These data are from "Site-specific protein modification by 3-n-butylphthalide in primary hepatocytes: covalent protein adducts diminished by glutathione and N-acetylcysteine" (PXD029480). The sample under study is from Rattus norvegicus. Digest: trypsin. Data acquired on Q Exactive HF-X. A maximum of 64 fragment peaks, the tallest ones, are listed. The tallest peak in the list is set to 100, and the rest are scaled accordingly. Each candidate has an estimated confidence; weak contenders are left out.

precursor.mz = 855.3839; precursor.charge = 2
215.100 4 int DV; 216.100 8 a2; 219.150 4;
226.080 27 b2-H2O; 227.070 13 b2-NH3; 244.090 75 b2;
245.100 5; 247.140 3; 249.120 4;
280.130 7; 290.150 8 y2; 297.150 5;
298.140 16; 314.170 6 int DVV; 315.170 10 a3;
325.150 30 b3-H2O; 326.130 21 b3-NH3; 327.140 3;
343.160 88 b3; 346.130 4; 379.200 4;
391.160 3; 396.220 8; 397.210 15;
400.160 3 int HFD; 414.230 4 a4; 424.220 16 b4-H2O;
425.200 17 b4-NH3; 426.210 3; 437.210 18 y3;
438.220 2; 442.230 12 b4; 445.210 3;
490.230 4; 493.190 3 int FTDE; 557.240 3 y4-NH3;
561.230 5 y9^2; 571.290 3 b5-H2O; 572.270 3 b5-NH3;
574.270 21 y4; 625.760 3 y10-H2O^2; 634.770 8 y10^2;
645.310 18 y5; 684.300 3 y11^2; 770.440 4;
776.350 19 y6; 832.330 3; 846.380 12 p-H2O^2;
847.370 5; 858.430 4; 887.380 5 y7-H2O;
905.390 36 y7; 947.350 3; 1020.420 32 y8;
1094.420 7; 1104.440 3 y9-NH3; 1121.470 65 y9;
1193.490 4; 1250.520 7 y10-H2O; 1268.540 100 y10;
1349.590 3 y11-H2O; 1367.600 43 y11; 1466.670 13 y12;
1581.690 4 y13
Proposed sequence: QDVVFTDEMAHFDR (confident)
Molecular formula: C74H108N20O25S
Theoretical neutral mass: 1708.7515 Da
Matched intensity: 86%
Cleavages seen: 12 of 13
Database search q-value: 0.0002